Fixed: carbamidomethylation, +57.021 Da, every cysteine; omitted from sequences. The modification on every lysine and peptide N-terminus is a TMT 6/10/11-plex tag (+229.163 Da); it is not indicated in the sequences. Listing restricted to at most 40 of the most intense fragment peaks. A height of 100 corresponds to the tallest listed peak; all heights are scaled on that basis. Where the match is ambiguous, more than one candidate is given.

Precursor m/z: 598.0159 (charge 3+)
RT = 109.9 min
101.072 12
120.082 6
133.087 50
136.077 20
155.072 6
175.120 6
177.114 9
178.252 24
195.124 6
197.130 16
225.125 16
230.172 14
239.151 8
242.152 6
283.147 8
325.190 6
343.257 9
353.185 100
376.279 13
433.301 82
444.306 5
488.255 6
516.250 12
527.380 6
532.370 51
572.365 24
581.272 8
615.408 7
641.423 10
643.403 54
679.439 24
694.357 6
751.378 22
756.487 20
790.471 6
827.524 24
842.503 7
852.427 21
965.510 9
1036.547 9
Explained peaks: y1 +R (175.120); y4 +ENY (581.272); y5 +L (694.357); y6 +G (751.378); y7 +T (852.427); y8 +L (965.510); y9 +A (1036.547); b1 +I (343.257); b2 +T (444.306); b3 +Q (572.365); b4 +A (643.403); b5 +L (756.487); b6 +A (827.524); a4 (615.408); immonium Q (101.072); immonium Y (136.077); tag ion (230.172)
Ranking:
  ITQALALTGLENYR [secure, 99%]
Molecular formula: C77[13C]4H135N20[15N]O24
Calculated mass: 1791.0093 Da
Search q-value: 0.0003
Measured neutral mass: 1791.026 Da

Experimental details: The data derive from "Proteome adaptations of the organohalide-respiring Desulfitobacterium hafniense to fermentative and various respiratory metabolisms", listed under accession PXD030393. Source organism: Desulfitobacterium hafniense DCB-2. Experimental condition: strain: DCB-2; material: cells; extract: OFF-Gel peptide fraction; fraction: 05. Protease for the digest: trypsin. Fragmentation: HCD; instrument: Orbitrap Fusion Lumos.